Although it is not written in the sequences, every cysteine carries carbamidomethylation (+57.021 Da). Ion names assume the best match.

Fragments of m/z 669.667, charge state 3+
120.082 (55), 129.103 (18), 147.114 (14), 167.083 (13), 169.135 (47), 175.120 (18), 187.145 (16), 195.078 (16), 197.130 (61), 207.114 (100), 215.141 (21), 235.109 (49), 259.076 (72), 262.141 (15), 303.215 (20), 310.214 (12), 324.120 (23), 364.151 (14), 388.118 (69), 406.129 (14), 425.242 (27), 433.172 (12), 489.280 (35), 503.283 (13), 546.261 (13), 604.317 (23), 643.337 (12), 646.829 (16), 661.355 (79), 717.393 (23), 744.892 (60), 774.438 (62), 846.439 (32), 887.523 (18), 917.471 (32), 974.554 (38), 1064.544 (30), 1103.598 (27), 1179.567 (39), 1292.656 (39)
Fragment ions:
y1 +R	175.120
y2 +K	303.215
y4 +GE	489.280
y6 +LD	717.393
y7 +E	846.439
y8 +A	917.471
y9 +F	1064.544
y10 +D	1179.567
y11 +I	1292.656
y11++	646.829
y13++ +PV	744.892
b3 +EM[+15.9949]E	406.129
b2-H2O	259.076
b3-H2O	388.118
internal PV-CO	169.135
internal PV	197.130
internal IPV	310.214
internal PVID	425.242
imm(F)	120.082
Rank 1: EM[+15.9949]EIPVIDFAELDGEKR
Probability correct: 0.99
Molecular formula: C87H139N21O31S
Theoretical neutral mass: 2005.9667 Da
Bond coverage: 11 of 16
From protein: 1-aminocyclopropane-1-carboxylate oxidase 1 (ACO1, Q9ZUN4)
Position in protein: 8-24
Organism: Arabidopsis thaliana
Measured neutral mass: 2005.979 Da
Order not shown by the fragments: E1-E3, P5-V6, L12-D13, G14-E15

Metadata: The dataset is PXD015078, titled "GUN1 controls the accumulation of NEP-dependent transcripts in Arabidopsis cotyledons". Sample from Arabidopsis thaliana. Recorded for this sample: strain: Col-0; genotype: wild type; material: seedlings (cotyledons); treatment: lincomycin; time: 6 days after sowing; extract: soluble protein fraction. The enzyme used for digestion was trypsin. Analysis was carried out on Q Exactive.